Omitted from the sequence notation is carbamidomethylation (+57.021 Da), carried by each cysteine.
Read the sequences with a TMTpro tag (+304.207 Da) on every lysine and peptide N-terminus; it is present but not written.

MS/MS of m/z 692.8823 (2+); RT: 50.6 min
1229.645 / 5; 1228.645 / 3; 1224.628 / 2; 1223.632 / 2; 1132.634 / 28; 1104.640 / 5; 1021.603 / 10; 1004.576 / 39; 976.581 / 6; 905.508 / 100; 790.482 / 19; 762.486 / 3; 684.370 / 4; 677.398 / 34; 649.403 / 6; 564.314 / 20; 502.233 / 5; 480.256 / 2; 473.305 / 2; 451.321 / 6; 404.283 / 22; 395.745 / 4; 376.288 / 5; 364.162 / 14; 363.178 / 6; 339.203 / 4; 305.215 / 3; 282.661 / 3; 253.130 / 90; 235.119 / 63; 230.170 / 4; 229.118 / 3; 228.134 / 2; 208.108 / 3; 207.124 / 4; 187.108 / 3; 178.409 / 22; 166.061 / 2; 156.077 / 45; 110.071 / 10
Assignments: y1 +H 156.077 | y2 +P 253.130 | y4 +VQ 480.256 | b1 +V 404.283 | b2 +C 564.314 | b3 +L 677.398 | b4 +L 790.482 | b5 +D 905.508 | b6 +V 1004.576 | b7 +Q 1132.634 | y2-H2O 235.119 | y3-H2O 363.178 | y3-NH3 364.162 | a1 376.288 | a3 649.403 | a4 762.486 | a6 976.581 | a7 1104.640 | p-NH3 2+ 684.370 | internal-VQ 228.134 | internal-LD 229.118 | internal-CLLD 502.233 | imm(H) 110.071 | tag ion 305.215
Likeliest peptide: VCLLDVQPH
Confidence in the match: firm
Lower-ranked matches: nothing close
Chemical formula: C55[13C]7H102N14[15N]2O17S | Backbone bonds with an ion: 8 of 8 | Protein: MAGUK p55 subfamily member 7 (MPP7, Q5T2T1) | Residues: 461-469 | Observed mass: 1383.750 Da | Termini: one end was not made by the enzyme

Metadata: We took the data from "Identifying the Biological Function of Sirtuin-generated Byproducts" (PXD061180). Species: Homo sapiens. Sample conditions: strain: HCT116; material: cell lysate; extract: soluble fraction after 48-58 °C heat gradient; multiplexed treatments: water control, O-acetyl-ADP-ribose, ADP-ribose, nicotinamide, NAD, AMP (1 mM each). Protein cleavage by trypsin. How were the spectra acquired? On Orbitrap Fusion Lumos, using HCD.